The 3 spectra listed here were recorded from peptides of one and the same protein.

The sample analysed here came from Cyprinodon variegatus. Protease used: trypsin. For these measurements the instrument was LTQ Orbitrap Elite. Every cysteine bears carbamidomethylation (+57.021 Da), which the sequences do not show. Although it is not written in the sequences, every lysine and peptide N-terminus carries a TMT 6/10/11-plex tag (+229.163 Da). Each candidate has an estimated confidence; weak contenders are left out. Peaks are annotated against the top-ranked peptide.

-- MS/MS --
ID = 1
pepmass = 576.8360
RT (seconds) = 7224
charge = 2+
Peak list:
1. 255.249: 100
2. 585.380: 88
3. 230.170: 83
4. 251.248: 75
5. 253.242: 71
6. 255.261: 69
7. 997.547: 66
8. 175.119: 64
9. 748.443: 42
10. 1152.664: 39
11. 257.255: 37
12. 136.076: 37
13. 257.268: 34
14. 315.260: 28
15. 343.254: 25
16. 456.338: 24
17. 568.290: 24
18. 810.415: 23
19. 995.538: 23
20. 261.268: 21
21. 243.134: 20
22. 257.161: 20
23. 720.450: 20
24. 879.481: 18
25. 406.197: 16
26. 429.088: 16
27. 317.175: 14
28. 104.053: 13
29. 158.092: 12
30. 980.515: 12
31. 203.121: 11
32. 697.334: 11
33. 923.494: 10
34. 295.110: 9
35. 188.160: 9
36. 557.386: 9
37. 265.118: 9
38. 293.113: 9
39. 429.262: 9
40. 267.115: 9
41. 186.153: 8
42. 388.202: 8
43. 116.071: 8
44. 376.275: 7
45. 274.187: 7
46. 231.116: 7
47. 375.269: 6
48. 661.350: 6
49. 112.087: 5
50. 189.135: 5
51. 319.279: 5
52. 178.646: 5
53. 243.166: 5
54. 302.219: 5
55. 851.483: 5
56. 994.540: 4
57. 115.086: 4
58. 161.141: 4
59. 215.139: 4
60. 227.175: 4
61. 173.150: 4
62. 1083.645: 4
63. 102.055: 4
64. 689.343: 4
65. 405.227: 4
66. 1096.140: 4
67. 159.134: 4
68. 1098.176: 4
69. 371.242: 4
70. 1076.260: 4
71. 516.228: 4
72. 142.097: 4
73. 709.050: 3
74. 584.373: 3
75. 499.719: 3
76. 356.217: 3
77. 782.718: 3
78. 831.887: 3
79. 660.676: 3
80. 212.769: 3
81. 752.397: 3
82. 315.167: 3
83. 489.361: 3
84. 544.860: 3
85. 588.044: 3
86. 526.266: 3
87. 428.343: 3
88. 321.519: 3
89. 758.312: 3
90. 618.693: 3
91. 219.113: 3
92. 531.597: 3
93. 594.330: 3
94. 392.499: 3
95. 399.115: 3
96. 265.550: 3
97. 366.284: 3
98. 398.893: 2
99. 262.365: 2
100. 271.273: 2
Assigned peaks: Imm-E = 102.055, Imm-M = 104.053, Imm-R-NH3 = 112.087, Imm-Y = 136.076, y1-NH3 = 158.092, y1 = 175.119, whole tag = 230.170, y2-NH3 = 257.161, y2 = 274.187, a1 = 315.260, b1 = 343.254, y3-NH3 = 388.202, y3 = 405.227, int IEY = 406.197, a2 = 428.343, b2 = 456.338, a3 = 557.386, y4 = 568.290, b3 = 585.380, y5 = 697.334, a4 = 720.450, b4 = 748.443, y6 = 810.415, a5 = 851.483, b5 = 879.481, precursor = 1152.664
Proposed peptide: IIEYMVR (confident)

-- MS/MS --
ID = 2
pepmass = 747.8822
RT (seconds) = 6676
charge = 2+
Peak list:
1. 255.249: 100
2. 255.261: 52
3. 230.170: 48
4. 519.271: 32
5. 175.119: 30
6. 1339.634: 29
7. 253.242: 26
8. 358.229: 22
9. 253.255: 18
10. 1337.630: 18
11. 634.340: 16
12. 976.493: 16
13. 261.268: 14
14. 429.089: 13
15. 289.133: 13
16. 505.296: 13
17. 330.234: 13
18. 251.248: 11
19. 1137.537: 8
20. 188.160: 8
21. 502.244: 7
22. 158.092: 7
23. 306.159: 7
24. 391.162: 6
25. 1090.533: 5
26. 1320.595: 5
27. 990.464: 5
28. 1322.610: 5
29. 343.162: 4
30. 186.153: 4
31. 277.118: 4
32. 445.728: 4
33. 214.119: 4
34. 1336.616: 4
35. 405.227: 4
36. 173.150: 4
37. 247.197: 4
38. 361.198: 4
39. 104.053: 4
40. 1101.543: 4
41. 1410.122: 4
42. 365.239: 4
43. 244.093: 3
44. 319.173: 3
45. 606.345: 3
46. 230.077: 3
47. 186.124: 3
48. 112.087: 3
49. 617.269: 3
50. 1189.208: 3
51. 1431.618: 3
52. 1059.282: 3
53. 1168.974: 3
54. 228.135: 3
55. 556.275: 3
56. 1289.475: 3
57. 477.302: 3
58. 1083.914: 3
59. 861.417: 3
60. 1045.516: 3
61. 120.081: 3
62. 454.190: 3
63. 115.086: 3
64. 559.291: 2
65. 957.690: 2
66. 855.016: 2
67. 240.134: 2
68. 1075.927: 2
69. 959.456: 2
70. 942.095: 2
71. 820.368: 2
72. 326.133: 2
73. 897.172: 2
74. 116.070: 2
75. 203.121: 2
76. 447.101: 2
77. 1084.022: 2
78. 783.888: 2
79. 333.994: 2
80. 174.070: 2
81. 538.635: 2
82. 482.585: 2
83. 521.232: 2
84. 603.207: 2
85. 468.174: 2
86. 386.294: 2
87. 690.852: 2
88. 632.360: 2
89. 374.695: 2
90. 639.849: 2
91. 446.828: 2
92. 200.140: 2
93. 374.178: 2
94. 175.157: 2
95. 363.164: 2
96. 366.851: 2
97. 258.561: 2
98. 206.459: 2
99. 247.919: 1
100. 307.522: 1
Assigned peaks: Imm-M = 104.053, Imm-R-NH3 = 112.087, Imm-F = 120.081, y1-NH3 = 158.092, y1 = 175.119, whole tag = 230.170, y2-NH3 = 289.133, y2 = 306.159, a1 = 330.234, int NLD = 343.162, b1 = 358.229, int FEN = 391.162, y3 = 405.227, a2 = 477.302, y4-NH3 = 502.244, b2 = 505.296, y4 = 519.271, a3 = 606.345, y5-NH3 = 617.269, b3 = 634.340, y7 = 861.417, b6 = 976.493, y8 = 990.464, b7 = 1090.533, y9 = 1137.537
Proposed peptide: QFENLDNVMR (confident)

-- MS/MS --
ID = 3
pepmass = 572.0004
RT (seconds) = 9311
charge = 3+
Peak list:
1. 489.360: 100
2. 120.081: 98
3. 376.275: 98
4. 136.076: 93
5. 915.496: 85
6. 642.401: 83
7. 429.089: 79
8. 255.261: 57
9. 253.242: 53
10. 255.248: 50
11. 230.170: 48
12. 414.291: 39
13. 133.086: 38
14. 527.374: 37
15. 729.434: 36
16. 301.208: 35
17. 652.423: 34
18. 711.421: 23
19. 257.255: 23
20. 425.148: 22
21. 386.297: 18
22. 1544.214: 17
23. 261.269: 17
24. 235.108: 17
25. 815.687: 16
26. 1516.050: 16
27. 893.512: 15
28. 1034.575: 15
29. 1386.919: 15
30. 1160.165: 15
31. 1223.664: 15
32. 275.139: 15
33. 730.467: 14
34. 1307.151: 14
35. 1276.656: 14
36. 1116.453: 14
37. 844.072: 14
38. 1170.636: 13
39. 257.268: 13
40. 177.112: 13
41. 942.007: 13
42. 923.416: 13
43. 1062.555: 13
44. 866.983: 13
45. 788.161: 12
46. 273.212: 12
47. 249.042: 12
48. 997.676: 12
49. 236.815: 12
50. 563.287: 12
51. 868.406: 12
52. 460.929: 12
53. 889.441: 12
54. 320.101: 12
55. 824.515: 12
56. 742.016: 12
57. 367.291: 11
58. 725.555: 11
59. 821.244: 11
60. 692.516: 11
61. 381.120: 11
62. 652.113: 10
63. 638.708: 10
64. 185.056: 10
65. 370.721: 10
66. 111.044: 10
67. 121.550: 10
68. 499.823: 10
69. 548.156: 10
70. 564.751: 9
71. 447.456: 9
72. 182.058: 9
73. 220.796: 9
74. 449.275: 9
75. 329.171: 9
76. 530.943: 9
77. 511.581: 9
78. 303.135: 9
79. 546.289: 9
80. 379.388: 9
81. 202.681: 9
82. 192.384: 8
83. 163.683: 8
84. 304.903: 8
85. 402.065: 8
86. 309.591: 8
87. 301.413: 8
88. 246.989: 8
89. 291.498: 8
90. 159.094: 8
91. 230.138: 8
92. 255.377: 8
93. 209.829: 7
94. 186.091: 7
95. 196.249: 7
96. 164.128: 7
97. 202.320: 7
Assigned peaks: Imm-F = 120.081, Imm-Y = 136.076, whole tag = 230.170, a1 = 273.212, b1 = 301.208, y1 = 376.275, a2 = 386.297, b2 = 414.291, y2 = 489.360, b3 = 527.374, b4 = 642.401, y3 = 652.423, b5-H2O = 711.421, b5 = 729.434, b7 = 915.496
Proposed peptide: ALLDSADFYIK (confident)

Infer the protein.
Formimidoyltransferase-cyclodeaminase (A0A3Q2GP33).

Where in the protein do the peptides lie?
ALLDSADFYIK (277-287), IIEYMVR (321-327), QFENLDNVMR (382-391).

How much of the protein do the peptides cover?
They account for 28 of the protein's 539 residues (5%).